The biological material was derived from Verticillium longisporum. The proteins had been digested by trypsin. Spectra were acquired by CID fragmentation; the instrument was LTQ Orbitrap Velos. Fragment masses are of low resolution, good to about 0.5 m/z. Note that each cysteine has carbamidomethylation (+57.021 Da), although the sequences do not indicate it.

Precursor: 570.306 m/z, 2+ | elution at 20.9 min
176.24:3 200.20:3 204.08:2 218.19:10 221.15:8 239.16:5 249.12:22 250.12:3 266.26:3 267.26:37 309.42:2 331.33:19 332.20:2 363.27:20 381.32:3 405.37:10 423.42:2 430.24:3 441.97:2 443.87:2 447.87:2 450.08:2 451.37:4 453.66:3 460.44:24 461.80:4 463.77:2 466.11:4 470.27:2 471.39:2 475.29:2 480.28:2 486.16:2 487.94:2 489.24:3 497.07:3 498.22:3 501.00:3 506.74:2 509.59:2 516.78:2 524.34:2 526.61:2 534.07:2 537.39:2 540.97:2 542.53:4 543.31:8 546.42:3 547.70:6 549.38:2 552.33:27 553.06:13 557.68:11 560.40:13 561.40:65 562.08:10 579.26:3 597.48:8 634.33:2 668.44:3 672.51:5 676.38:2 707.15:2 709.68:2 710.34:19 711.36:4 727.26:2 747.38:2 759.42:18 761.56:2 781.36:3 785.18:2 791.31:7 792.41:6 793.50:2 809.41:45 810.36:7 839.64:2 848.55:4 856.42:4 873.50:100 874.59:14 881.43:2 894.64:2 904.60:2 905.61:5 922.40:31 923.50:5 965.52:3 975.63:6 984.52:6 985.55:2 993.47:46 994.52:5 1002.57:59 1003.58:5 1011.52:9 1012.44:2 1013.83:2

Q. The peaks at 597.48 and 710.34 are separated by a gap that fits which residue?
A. A difference of 112.86 is observed; it matches leucine or isoleucine (L/I), residue mass 113.08.

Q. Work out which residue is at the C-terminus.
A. Lysine, symbol K.

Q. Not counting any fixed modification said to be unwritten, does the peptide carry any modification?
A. The answer is no.

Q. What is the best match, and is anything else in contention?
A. HENSELVLAK [almost certain]

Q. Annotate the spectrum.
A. 218.19 -> y2+ | 331.33 -> y3+ | 430.24 -> y4+ | 672.51 -> y6+ | 759.42 -> y7+ | 873.50 -> y8+ | 1002.57 -> y9+ | 267.26 -> b2+ | 381.32 -> b3+ | 597.48 -> b5+ | 710.34 -> b6+ | 809.41 -> b7+ | 405.37 -> b7++ | 922.40 -> b8+ | 993.47 -> b9+ | 200.20 -> y2-H2O+ | 984.52 -> y9-H2O+ | 249.12 -> b2-H2O+ | 363.27 -> b3-H2O+ | 579.26 -> b5-H2O+ | 791.31 -> b7-H2O+ | 904.60 -> b8-H2O+ | 975.63 -> b9-H2O+ | 239.16 -> a2+ | 561.40 -> precursor-H2O++ | 711.36 -> b6+ iso1 | 810.36 -> b7+ iso1 | 874.59 -> y8+ iso1 | 923.50 -> b8+ iso1 | 994.52 -> b9+ iso1 | 1003.58 -> y9+ iso1

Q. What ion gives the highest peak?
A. The peak at m/z 873.50 is the ion y8+, which here means the last 8 residues (NSELVLAK), charge 1+.